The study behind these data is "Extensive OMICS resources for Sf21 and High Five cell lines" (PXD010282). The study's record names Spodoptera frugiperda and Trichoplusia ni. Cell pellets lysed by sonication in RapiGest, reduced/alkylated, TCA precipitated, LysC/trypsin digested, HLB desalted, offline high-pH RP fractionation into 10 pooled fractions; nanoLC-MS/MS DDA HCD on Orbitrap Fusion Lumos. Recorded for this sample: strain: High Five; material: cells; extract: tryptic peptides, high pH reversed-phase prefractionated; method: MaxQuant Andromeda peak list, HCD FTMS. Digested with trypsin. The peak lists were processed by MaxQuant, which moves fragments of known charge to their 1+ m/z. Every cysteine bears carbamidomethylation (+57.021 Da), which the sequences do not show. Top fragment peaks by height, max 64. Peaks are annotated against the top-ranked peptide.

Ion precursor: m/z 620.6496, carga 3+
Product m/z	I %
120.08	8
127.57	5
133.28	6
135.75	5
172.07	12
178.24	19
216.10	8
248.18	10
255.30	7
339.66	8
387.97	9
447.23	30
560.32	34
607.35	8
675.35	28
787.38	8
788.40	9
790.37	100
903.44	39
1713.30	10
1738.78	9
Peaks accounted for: y4 447.23 | y5 560.32 | y6 675.35 | y7 790.37 | y14(2+) 788.40 | b2 172.07
Best match: GNLTELDTLLDDLSNAR, probability 90%
Modifications: none
Elemental formula: C77H130N22O31
Theoretical neutral mass: 1858.9272 Da
Share of listed intensity explained: 57%
Backbone bonds with an ion: 6 of 16
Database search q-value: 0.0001
Neutral mass: 1858.927 Da
Residues the ladder does not order: G1-N2, T4-L10, S14-R17